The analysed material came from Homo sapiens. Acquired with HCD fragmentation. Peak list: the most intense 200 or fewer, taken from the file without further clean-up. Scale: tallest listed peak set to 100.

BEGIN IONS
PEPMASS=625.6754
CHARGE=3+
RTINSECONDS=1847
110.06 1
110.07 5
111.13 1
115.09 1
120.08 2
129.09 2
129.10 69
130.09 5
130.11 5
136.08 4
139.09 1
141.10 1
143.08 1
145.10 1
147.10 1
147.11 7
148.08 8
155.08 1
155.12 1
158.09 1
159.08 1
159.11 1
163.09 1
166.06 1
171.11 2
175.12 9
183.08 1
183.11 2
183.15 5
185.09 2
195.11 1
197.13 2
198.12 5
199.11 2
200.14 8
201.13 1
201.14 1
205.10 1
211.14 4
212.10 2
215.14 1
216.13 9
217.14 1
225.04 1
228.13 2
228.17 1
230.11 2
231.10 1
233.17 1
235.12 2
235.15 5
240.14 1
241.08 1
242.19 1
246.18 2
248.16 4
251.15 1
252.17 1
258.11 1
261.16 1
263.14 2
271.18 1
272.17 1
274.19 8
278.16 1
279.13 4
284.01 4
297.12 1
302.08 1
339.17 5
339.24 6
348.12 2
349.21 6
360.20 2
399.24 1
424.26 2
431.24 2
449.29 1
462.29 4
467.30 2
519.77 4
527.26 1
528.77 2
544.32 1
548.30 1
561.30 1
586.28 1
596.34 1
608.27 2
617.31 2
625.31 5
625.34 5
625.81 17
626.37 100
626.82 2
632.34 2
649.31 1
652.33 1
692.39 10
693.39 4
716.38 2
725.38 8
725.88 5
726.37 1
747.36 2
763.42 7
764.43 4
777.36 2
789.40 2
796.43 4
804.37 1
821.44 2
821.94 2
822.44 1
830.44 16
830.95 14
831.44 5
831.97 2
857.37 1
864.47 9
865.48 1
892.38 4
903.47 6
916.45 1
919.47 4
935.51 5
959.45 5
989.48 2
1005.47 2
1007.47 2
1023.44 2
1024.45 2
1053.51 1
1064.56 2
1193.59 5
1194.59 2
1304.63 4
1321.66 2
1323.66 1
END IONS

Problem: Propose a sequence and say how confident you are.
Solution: SKPLKQEEATATELTTK 99%

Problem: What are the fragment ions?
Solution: [(147.11, "y1"), (248.16, "y2"), (349.21, "y3"), (462.29, "y4"), (692.39, "y6"), (763.42, "y7"), (864.47, "y8"), (935.51, "y9"), (1064.56, "y10"), (1193.59, "y11"), (1321.66, "y12"), (725.38, "y13++"), (830.44, "y15++"), (216.13, "b2"), (129.10, "y1-H2O"), (130.09, "y1-NH3"), (1304.63, "y12-NH3"), (652.33, "y12-H2O++"), (716.38, "y13-H2O++"), (821.44, "y15-H2O++"), (198.12, "b2-H2O"), (199.11, "b2-NH3"), (339.24, "internal-KPL"), (467.30, "internal-PLKQ"), (130.11, "y1-H2O isotope"), (217.14, "b2 isotope"), (693.39, "y6 isotope"), (725.88, "y13++ isotope"), (821.94, "y15-H2O++ isotope"), (822.44, "y15-H2O++ 2nd isotope"), (830.95, "y15++ isotope"), (865.48, "y8 isotope"), (1194.59, "y11 isotope")]

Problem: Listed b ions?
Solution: b2.

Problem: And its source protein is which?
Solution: Putative E3 ubiquitin-protein ligase makorin-4 (MKRN4P, Q13434), residues 144 to 160; the same sequence is also encoded elsewhere (other genes: 1).